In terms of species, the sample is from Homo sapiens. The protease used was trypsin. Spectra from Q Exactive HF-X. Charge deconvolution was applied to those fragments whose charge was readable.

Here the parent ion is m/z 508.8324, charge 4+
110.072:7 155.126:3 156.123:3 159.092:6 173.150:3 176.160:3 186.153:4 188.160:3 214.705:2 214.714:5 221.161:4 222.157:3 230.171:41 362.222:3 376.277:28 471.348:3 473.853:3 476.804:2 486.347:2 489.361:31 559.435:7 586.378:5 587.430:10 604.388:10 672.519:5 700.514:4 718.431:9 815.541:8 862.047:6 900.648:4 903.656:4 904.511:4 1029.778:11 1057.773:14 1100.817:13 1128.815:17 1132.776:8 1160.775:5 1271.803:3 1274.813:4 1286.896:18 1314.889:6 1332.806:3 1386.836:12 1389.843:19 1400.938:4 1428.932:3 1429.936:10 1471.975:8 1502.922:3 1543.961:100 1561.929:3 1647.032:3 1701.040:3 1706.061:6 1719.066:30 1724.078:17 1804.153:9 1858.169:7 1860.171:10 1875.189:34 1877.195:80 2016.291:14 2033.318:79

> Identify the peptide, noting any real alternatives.
(+229.16)-K(+229.16)LK(+229.16)AWNDIK(+229.16) (prob. 0.99)

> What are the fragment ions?
mz,ion
159.092,imm(W)
230.171,cleaved tag
376.277,y1
471.348,y2-H2O
489.361,y2
559.435,a1
586.378,y3-H2O
587.430,b1
604.388,y3
672.519,a2
700.514,b2
718.431,y4
904.511,y5
1029.778,a3
1057.773,b3
1100.817,a4
1128.815,b4
1286.896,a5
1314.889,b5
1332.806,y7
1400.938,a6
1428.932,b6
1543.961,b7

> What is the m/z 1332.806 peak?
The peak at m/z 1332.806 comes from y7, that is, the last 7 residues (KAWNDIK), charge 1+.

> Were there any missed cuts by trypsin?
After K1 and K3; 2 in total.

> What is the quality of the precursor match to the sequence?
The theoretical m/z is 508.8327, which gives an error of -0.5 ppm.

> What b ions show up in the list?
b1, b2, b3, b4, b5, b6 and b7.